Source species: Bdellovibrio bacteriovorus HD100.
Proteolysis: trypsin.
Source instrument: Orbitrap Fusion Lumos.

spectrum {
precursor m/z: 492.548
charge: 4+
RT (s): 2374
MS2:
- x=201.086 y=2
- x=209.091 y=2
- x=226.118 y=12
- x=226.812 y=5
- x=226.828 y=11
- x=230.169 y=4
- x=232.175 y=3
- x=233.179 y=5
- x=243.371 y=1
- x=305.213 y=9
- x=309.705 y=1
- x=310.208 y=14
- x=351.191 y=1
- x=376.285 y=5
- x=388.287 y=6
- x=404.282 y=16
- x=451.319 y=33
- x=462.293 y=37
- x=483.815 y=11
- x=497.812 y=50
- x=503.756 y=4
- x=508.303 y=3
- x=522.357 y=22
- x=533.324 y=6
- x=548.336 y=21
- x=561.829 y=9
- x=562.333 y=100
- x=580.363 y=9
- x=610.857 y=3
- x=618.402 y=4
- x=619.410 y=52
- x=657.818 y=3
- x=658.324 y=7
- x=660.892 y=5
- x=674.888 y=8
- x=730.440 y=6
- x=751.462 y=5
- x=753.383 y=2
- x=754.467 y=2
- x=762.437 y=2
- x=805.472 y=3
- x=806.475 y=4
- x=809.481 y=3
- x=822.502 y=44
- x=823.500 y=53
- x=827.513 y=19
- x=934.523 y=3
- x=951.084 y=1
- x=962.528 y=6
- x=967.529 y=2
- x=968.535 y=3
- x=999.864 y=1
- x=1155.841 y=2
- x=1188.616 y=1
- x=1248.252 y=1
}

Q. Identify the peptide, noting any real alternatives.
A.
* (tmtpro)-EGK(tmtpro)AEPQPAK(tmtpro): very strong

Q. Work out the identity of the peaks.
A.
ion	m/z
y1	451.319
y2	522.357
y3	619.410
y3(2+)	310.208
b3(2+)	462.293
b4(2+)	497.812
b5(2+)	562.333
b6(2+)	610.857
b7(2+)	674.888
y4-NH3	730.440
int. AE	201.086
int. PQ	226.118
intact tag	305.213

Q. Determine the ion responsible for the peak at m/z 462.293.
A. That peak, m/z 462.293, is b3(2+): the first 3 residues (EGK), charge 2+.

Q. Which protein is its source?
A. Putative K(+)-stimulated pyrophosphate-energized sodium pump (ppa, Q6MMC1), residues 552 to 561.